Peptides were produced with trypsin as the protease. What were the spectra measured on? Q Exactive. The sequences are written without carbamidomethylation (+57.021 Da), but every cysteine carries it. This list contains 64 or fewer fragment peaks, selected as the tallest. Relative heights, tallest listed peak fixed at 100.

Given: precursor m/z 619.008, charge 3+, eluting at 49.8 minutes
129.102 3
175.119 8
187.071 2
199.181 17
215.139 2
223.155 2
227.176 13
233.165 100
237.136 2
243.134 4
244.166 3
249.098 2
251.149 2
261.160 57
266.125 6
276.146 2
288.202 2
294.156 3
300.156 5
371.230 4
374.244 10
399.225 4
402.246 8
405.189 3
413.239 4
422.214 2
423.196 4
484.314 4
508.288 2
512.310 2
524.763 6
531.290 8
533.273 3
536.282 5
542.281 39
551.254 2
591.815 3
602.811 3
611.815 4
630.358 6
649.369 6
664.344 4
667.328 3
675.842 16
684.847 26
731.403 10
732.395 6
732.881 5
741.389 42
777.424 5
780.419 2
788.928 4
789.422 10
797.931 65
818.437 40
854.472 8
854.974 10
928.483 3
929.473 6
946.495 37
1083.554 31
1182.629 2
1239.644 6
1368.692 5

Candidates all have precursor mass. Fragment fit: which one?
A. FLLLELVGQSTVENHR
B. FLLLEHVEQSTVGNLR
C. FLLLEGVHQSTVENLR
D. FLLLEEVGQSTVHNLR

FLLLEGVHQSTVENLR, listed as C.

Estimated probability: 0.99
Ion assignments: 233.17 [a2], 797.93 [y14^2+], 261.16 [b2], 741.39 [y13^2+], 818.44 [y7], 542.28 [y9^2+], 946.50 [y8], 1083.55 [y9], 684.85 [y12^2+], 199.18 [int. LL-CO], 675.84 [y12-H2O^2+], 227.18 [int. LL], 789.42 [y14-NH3^2+], 374.24 [b3], 854.97 [y15^2+ iso1], 731.40 [y6], 854.47 [y15^2+], 402.25 [y3], 531.29 [y4], 175.12 [y1], 266.13 [int. HQ], 732.40 [y6 iso1], 1239.64 [y11], 630.36 [y5], 929.47 [y8-NH3], 300.16 [int. LEG], 732.88 [y13-NH3^2+], 1368.69 [y12], 413.24 [int. LLEG], 788.93 [y14-H2O^2+], 399.23 [int. LEGV], 423.20 [int. EGVH], 611.82 [y11-NH3^2+], 243.13 [int. LE], 294.16 [int. GVH], 928.48 [y8-H2O], 591.82 [y10^2+], 533.27 [y9-H2O^2+], 422.21 [int. GVHQ], 187.07 [int. EG], 288.20 [y2], 215.14 [int. LE-CO], 237.14 [int. VH], 1182.63 [y10]